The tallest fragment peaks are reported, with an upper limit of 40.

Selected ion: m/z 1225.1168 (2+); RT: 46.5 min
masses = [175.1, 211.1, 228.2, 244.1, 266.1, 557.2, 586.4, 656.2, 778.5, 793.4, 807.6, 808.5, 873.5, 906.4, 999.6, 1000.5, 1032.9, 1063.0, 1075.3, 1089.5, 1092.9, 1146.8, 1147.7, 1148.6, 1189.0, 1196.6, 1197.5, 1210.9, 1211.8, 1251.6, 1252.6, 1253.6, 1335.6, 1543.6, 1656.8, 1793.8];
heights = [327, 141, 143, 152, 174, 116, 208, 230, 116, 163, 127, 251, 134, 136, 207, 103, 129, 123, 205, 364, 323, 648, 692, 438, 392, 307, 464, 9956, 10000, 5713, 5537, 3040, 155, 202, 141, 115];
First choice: HQAYGVHLGQEDLQATDLNAIR (confidence 0.90)
Molecular formula: C105H165N33O35
Explained intensity: 7%
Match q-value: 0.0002
Neutral mass: 2448.219 Da
Order not fixed by the main ion series: H1-Q2, A3-V6, G9-D12, L13-Q14, A15-D17, L18-I21
Identified fragments: 175.1 (y1) | 266.1 (b2) | 586.4 (y5) | 656.2 (b6) | 793.4 (b7) | 873.5 (y8) | 906.4 (b8) | 1092.9 (y20^2+) | 1147.7 (y21-H2O^2+) | 1335.6 (b12) | 1543.6 (y14) | 1656.8 (y15) | 1793.8 (y16)

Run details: Proteolysis: trypsin. Precursors were fragmented using HCD; instrument: Orbitrap Fusion. Fragment tolerance: 0.5 m/z.